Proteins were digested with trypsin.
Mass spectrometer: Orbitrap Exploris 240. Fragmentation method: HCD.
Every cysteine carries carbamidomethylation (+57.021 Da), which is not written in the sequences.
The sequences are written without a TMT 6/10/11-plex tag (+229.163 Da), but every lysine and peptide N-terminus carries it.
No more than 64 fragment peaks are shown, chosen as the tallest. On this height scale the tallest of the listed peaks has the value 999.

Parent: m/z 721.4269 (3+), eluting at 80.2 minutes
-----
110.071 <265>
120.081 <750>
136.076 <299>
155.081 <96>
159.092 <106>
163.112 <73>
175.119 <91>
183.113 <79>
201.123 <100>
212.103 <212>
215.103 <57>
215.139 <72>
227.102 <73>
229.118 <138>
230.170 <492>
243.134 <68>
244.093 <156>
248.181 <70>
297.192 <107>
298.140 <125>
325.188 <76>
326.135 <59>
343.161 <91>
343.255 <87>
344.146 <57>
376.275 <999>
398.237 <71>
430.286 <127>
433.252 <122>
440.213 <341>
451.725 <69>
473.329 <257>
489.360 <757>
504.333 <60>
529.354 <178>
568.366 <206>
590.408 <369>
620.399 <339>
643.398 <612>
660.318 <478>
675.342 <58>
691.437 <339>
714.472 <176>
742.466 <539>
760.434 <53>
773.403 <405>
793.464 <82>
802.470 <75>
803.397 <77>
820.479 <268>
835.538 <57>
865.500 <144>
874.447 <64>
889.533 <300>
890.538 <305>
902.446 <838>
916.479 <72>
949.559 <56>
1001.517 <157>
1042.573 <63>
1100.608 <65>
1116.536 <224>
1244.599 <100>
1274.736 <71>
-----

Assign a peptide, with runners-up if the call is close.
1. TVVNVFPGGLDLMTLK	99%

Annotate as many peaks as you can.
376.275 (y1) | 489.360 (y2) | 590.408 (y3) | 949.559 (y6) | 760.434 (y12++) | 430.286 (b2) | 529.354 (b3) | 643.398 (b4) | 742.466 (b5) | 889.533 (b6) | 714.472 (a5) | 212.103 (PGG internal) | 325.188 (PGGL internal) | 343.161 (GGLD internal) | 440.213 (PGGLD internal) | 120.081 (imm. F) | 230.170 (cleaved tag) | 890.538 (b6 iso1)
Likely interfering peptide: DWEIEVDQVEAMIK [z=3] - 620.399 (y3) | 660.318 (b3) | 691.437 (y4) | 773.403 (b4) | 820.479 (y5) | 902.446 (b5) | 1001.517 (b6) | 1116.536 (b7) | 1244.599 (b8)